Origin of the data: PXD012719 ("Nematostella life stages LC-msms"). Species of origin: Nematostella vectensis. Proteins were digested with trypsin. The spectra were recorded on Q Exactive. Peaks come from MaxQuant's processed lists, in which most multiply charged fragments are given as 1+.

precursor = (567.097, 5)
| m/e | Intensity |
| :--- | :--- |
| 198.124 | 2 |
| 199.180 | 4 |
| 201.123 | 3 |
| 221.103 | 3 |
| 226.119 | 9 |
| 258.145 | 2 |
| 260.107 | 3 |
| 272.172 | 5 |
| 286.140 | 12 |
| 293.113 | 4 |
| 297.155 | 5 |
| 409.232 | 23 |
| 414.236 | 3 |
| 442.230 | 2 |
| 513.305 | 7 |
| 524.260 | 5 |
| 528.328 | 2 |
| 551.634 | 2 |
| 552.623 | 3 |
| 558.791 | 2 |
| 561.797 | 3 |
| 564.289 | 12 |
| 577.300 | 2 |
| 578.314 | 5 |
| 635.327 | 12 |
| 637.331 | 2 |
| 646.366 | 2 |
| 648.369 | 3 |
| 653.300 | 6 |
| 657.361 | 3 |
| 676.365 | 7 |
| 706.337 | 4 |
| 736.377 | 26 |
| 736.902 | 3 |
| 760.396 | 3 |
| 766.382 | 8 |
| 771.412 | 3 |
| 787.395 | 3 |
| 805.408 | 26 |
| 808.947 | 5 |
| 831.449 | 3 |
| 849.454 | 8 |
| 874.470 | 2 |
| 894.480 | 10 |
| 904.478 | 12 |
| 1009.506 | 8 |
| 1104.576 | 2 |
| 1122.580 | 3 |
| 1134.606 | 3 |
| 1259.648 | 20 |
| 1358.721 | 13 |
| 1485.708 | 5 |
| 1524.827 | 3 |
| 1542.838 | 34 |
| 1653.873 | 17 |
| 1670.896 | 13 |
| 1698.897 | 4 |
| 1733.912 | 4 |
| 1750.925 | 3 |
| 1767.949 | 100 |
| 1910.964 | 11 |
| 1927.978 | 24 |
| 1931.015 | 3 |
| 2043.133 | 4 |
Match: VKGEVYEVC[Carbamidomethyl]PQALVHLDKLEDHPR (prob. 99%)
Elemental formula: C125H199N35O38S
Calculated mass: 2830.4436 Da
Bond coverage: 18 of 23
From protein: Gamma-glutamylcyclotransferase family protein (NEMVEDRAFT_v1g247277, A7STA6)
Protein's organism: Nematostella vectensis
Residues whose order the peaks leave open: V1-E4, A12-L13, P23-R24
Annotated peaks: 272.172 -> y2 +PR, 409.232 -> y3 +H, 524.260 -> y4 +D, 653.300 -> y5 +E, 766.382 -> y6 +L, 894.480 -> y7 +K, 1009.506 -> y8 +D, 1122.580 -> y9 +L, 561.797 -> y9++, 1259.648 -> y10 +H, 1358.721 -> y11 +V, 1542.838 -> y13 +AL, 1670.896 -> y14 +Q, 1767.949 -> y15 +P, 1927.978 -> y16 +C[Carbamidomethyl], 414.236 -> b4, 513.305 -> b5 +V, 676.365 -> b6 +Y, 805.408 -> b7 +E, 904.478 -> b8 +V, 1104.576 -> y9-H2O, 1524.827 -> y13-H2O, 1653.873 -> y14-NH3, 1750.925 -> y15-NH3, 1910.964 -> y16-NH3, 787.395 -> b7-H2O, 648.369 -> a6, 198.124 -> int PQ-CO, 226.119 -> int PQ, 260.107 -> int VC[Carbamidomethyl], 286.140 -> int GEV, 293.113 -> int YE, 297.155 -> int PQA, 646.366 -> int PQALVH